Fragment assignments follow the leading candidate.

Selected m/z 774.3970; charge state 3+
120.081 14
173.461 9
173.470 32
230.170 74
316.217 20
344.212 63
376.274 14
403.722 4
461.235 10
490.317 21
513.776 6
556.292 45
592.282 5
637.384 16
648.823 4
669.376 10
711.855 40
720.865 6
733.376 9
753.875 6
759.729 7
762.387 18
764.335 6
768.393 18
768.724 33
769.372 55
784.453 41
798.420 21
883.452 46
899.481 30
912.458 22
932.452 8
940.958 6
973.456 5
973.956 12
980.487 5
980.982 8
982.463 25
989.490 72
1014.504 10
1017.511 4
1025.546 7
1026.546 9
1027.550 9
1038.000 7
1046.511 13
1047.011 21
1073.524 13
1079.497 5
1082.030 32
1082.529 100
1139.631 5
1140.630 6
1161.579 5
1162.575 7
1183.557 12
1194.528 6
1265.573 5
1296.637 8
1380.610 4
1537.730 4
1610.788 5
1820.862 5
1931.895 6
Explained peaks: 120.081 is imm F | 230.170 is tag ion | 316.217 is a1 | 344.212 is b1 | 376.274 is y1 | 461.235 is y5++ | 490.317 is y2 | 556.292 is b3 | 592.282 is y7++ | 637.384 is y3 | 648.823 is y8++ | 669.376 is b4 | 753.875 is y10-NH3++ | 762.387 is y10++ | 768.393 is precursor-H2O+++ | 768.724 is precursor-NH3+++ | 784.453 is y4 | 798.420 is b5 | 883.452 is y12++ | 912.458 is b6 | 932.452 is y13-NH3++ | 940.958 is y13++ | 980.487 is y14-H2O++ | 980.982 is y14-NH3++ | 989.490 is y14++ | 1025.546 is b7 | 1183.557 is y7 | 1296.637 is y8 | 1537.730 is b11
Assignment: (tmt)-NPDLENLLFDDFFNK(tmt), carrying a sodium ion in place of a proton (+21.982 Da) at an undetermined site (good, 90%)
Measured neutral mass: 2320.169 Da

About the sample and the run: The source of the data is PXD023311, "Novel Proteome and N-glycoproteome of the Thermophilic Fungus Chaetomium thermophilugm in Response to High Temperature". The analysed material came from Thermochaetoides thermophila. Sample conditions: strain: CGMCC 3.17990; material: mycelium; medium: CCM medium; time: 3 days growth; temperature: 30, 50 and 55 °C mixed in one TMT set; fraction: 1. The protein sample was treated with trypsin for digestion. Fragment spectra were generated by HCD and measured on Q Exactive Plus.